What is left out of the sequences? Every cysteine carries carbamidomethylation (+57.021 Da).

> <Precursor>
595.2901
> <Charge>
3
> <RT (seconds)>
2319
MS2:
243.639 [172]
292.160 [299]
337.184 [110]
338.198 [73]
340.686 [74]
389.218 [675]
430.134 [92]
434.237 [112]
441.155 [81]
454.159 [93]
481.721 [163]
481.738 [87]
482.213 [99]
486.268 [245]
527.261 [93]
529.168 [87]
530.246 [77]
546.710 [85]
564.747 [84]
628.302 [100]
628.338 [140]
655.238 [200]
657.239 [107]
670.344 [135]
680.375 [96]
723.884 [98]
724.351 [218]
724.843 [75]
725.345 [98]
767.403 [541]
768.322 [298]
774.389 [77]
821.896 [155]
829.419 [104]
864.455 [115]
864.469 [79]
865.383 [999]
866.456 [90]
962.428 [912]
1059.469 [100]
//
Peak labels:
* 655.24 = y5
* 768.32 = y6
* 865.38 = y7
* 962.43 = y8
* 481.72 = y8²⁺
* 1059.47 = y9
* 530.25 = y9²⁺
* 724.35 = y13²⁺
* 337.18 = b4
* 434.24 = b5
* 628.34 = b7
* 670.34 = y6-H3PO4
* 767.40 = y7-H3PO4
* 864.46 = y8-H3PO4
* 723.88 = y14-H3PO4²⁺
* 389.22 = internal PPPP
* 486.27 = internal PPPPP
Ranking:
1. AAPPPPPPPPPLESS[Phospho]PR	70%
2. AAPPPPPPPPPLES[Phospho]SPR	25%
These differ only in where the modification sits.
Protein: E3 ubiquitin-protein ligase UBR4 (UBR4, Q5T4S7) | Position in protein: 606-622 | Taxon: Homo sapiens | Observed mass: 1782.848 Da

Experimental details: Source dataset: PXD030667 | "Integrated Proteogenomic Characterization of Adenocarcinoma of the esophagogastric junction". Material from Homo sapiens was analysed. The peptides result from digestion with trypsin. Run on autoflex.